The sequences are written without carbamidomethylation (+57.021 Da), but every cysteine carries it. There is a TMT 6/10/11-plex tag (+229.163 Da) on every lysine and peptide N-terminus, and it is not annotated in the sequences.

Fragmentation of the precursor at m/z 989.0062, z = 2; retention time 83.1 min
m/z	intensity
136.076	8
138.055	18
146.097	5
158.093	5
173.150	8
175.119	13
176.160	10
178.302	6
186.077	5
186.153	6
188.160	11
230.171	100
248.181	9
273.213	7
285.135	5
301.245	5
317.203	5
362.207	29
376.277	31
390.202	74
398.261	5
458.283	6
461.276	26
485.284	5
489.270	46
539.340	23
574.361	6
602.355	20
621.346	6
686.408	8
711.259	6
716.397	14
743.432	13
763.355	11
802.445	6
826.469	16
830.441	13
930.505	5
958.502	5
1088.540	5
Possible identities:
- CVINNQEM[+15.9949]GFYK, 99%
Molecular formula: C81[13C]8H139N19[15N]2O25S2 | Precursor mass error: +3.9 ppm | Share of listed intensity explained: 74% | Bonds covered: 10 of 11 | Neutral mass: 1975.998 Da | Cleavage: one end was not made by the enzyme | Order taken from the database: E7-M8
Peaks accounted for: {"immonium Y": 136.076, "cleaved tag": 230.171, "a1": 362.207, "y1": 376.277, "b1": 390.202, "a2": 461.276, "b2": 489.270, "y2": 539.340, "a3": 574.361, "b3": 602.355, "y3": 686.408, "b4": 716.397, "y4": 743.432, "a5": 802.445, "y5-CH4SO": 826.469, "b5": 830.441, "a6": 930.505, "b6": 958.502}

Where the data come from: The specimen is from Mus musculus. Conditions of this sample: material: spinal cord, Triton X-100 insoluble fraction; extract: 0.5% Triton X-100 insoluble fraction. The enzyme used for digestion was trypsin. Source instrument: Orbitrap Fusion Lumos.